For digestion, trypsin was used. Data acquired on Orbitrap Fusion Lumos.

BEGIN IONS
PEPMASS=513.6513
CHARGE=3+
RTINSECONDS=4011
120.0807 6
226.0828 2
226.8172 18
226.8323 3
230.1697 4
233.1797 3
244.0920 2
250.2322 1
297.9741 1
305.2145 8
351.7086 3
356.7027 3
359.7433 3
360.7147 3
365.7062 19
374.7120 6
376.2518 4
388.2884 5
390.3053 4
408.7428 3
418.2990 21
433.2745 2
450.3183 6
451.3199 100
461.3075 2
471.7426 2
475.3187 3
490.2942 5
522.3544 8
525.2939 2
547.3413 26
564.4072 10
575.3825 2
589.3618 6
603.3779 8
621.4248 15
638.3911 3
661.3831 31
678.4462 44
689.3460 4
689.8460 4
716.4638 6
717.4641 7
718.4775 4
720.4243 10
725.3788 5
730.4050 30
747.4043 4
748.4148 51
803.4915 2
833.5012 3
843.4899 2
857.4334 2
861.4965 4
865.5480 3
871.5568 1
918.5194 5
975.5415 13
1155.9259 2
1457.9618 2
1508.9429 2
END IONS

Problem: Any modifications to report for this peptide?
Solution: Yes. Mods: a TMTpro tag on the N-terminus and a TMTpro tag on K9.

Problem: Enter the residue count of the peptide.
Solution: The peptide has 9 residues.

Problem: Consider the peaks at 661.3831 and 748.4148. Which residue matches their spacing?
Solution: The residue mass of serine (S) is 87.0320, which matches the gap of 87.0317.

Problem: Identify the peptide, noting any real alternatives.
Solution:
1) [TMTpro]-LENSLGGIK[TMTpro] | firm

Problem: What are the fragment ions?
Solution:
  226.0828 internal EN-H2O
  244.0920 internal EN
  305.2145 cleaved tag
  390.3053 a1
  418.2990 b1
  451.3199 y1
  547.3413 b2
  564.4072 y2
  621.4248 y3
  661.3831 b3
  678.4462 y4
  720.4243 a4
  730.4050 b4-H2O
  748.4148 b4
  833.5012 a5
  843.4899 b5-H2O
  861.4965 b5
  918.5194 b6
  975.5415 b7

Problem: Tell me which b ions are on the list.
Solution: b1, b2, b3, b4, b5, b6 and b7.